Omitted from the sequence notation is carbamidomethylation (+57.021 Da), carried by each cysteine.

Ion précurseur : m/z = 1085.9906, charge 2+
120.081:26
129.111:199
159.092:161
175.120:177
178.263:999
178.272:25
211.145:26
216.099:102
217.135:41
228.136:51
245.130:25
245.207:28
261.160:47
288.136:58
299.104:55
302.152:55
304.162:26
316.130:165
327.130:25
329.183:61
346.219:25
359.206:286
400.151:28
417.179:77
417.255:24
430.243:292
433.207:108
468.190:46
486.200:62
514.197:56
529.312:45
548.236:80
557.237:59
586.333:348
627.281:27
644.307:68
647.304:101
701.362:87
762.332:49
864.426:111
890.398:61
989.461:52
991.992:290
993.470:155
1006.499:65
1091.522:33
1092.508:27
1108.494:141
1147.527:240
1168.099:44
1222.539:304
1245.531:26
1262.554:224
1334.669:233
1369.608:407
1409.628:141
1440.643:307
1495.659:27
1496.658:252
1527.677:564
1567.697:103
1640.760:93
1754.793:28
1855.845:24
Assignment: WETNLSAFNDEYDGVAPSR
Assignment confidence: almost certain
Protein's organism: Rhizobium etli
Fragment assignments: immonium F 120.081 | immonium W 159.092 | y1 175.120 | int. TN 216.099 | int. NL 228.136 | a2 288.136 | b2 316.130 | int. TNL 329.183 | y3 359.206 | b3 417.179 | y4 430.243 | b4-NH3 514.197 | y5 529.312 | y6 586.333 | b5-NH3 627.281 | b5 644.307 | y7 701.362 | y8 864.426 | y9 993.470 | y10 1108.494 | y11 1222.539 | y12 1369.608 | y13 1440.643 | y14 1527.677 | y15 1640.760 | y16 1754.793 | y17 1855.845

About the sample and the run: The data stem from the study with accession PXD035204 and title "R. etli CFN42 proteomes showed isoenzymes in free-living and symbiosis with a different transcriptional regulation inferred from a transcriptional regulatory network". Organism: Rhizobium etli CFN 42. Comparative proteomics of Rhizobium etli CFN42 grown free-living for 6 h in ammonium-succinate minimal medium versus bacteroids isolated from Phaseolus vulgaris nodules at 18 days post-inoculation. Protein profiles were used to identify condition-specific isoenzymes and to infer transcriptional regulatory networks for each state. Recorded for this sample: strain: CFN42; material: bacteroids from root nodules; setting: symbiosis with Phaseolus vulgaris; time: 18 days post-inoculation. Proteins were digested with trypsin. How were the spectra acquired? On LTQ, using HCD.